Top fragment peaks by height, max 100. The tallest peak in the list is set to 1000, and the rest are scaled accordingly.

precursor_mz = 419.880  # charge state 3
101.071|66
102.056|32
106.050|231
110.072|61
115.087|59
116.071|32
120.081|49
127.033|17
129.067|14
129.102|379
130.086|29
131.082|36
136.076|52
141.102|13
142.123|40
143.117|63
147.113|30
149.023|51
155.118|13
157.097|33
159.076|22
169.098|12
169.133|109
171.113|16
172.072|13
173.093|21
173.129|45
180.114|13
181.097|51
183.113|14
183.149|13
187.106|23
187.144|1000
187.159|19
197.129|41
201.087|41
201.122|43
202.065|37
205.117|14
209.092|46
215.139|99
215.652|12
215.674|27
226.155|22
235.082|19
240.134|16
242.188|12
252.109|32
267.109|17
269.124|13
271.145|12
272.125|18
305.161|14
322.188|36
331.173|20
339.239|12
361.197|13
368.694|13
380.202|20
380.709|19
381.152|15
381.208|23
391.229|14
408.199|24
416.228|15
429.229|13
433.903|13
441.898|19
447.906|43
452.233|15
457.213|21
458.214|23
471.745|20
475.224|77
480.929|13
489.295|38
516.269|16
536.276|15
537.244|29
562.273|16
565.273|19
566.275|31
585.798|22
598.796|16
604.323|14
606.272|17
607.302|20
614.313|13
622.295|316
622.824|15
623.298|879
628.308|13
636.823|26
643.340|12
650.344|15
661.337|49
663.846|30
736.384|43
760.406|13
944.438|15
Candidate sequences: {"EPAEAVGDWRK": "90%"}
Modifications: none
Monoisotopic mass: 1256.6149 Da
Share of listed intensity explained: 14%
Backbone bonds with an ion: 7 of 10
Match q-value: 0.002
Source protein: Troponin I (B9VJM2)
Position in protein: 146-156
Precursor neutral mass: 1256.618 Da
Ion assignments: {"a1": 102.056, "y1-18": 129.102, "y1-17": 130.086, "y1": 147.113, "b2-18": 209.092, "y5(2+)": 331.173, "y6(2+)": 380.709, "y7(2+)": 416.228, "y8-18(2+)": 471.745, "y3": 489.295, "y9(2+)": 516.269, "y4": 604.323, "y5-18": 643.340, "y5": 661.337, "y6": 760.406}

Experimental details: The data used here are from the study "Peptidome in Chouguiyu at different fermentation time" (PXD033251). Organism: Siniperca chuatsi. Recorded for this sample: material: fermented fish (Chouguiyu); treatment: spontaneous fermentation; time: 8 days fermentation; extract: peptide extract (0.01 M HCl, ethanol deproteinised). Protease treatment was omitted before the peptides were measured. Fragmentation was carried out by HCD, with Q Exactive HF as the instrument.